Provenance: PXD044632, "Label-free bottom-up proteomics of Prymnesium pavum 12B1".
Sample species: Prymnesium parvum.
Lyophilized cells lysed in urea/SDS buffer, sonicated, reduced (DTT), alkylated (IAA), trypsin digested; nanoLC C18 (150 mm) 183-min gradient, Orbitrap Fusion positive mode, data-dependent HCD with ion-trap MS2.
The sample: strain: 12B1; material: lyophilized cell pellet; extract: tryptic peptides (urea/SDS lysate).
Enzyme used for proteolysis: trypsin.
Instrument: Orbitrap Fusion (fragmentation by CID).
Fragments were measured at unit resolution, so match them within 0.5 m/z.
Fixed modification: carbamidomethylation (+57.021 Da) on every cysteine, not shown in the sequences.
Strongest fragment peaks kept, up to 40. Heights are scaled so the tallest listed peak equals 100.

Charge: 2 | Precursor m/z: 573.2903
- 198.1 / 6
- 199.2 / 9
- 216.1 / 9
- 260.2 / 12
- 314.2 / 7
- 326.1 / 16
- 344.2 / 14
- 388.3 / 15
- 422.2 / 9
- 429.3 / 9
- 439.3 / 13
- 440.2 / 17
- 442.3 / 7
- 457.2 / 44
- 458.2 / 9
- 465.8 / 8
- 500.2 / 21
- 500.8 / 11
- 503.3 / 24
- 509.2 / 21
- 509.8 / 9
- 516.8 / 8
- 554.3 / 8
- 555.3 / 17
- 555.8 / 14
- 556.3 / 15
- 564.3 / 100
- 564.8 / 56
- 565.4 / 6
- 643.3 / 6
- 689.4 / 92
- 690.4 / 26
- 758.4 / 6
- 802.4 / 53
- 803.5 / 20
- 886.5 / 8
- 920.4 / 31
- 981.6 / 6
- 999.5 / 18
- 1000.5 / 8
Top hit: AGSQLDADQIK
Match confidence: high, 99%
Lower-ranked matches: -
Molecular formula: C47H80N14O19
Monoisotopic mass: 1144.5724 Da
Matched intensity: 73%
Cleavages seen: 8 of 10
Protein: 4-coumarate--CoA ligase (AB1Y20_004542, A0AB34IYT1)
Protein positions: 499-509
Taxon: Prymnesium parvum
Peak identities: 260.2 y2, 388.3 y3, 503.3 y4, 689.4 y6, 802.4 y7, 465.8 y8^2, 509.2 y9^2, 216.1 b3, 344.2 b4, 457.2 b5, 643.3 b7, 758.4 b8, 886.5 b9, 999.5 b10, 198.1 b3-H2O, 326.1 b4-H2O, 439.3 b5-H2O, 440.2 b5-NH3, 554.3 b6-H2O, 555.3 b6-NH3, 981.6 b10-H2O, 429.3 a5, 564.3 precursor-H2O^2, 458.2 b5 iso1, 690.4 y6 iso1, 803.5 y7 iso1